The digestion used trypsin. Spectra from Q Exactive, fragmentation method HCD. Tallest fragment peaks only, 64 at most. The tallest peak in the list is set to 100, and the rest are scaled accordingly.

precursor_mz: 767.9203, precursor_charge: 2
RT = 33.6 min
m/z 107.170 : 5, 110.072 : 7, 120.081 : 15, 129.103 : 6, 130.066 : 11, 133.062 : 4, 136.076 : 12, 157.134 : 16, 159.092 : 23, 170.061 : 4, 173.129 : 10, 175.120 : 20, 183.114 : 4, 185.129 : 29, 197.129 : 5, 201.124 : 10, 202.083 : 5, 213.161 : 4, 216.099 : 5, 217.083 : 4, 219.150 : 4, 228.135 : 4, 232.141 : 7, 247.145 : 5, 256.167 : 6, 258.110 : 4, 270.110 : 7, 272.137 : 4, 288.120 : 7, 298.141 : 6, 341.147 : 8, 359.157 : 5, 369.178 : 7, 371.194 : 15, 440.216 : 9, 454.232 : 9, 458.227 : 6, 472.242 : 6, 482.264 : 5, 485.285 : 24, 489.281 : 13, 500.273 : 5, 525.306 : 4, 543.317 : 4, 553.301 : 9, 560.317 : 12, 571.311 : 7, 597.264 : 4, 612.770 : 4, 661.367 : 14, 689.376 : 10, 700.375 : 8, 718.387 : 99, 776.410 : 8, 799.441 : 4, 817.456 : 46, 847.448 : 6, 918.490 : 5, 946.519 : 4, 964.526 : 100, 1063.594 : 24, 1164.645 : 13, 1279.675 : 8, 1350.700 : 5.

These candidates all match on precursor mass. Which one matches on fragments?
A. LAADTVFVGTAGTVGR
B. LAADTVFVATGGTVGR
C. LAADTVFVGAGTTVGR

LAADTVFVGTAGTVGR, labeled A. The counts of b and y ions that match are 17 for A, 15 for B and 15 for C.

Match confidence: 99%
Annotated peaks:
m/z 964.526: y10
m/z 718.387: b7
m/z 817.456: b8
m/z 185.129: b2
m/z 1063.594: y11
m/z 175.120: y1
m/z 157.134: a2
m/z 371.194: b4
m/z 120.081: imm(F)
m/z 661.367: y7
m/z 489.281: y5
m/z 1164.645: y12
m/z 560.317: y6
m/z 173.129: int(TV-CO)
m/z 201.124: int(TV)
m/z 553.301: b6-H2O
m/z 454.232: b5-H2O
m/z 700.375: b7-H2O
m/z 1279.675: y13
m/z 288.120: int(ADT)
m/z 571.311: b6
m/z 232.141: y2
m/z 270.110: int(ADT-H2O)
m/z 472.242: b5
m/z 256.167: b3
m/z 247.145: int(VF)
m/z 359.157: int(AADT)
m/z 1350.700: y14
m/z 946.519: y10-H2O
m/z 258.110: int(AAD)
m/z 543.317: a6
m/z 219.150: int(VF-CO)
m/z 183.114: int(TV-H2O)
m/z 217.083: int(DT)
m/z 799.441: b8-H2O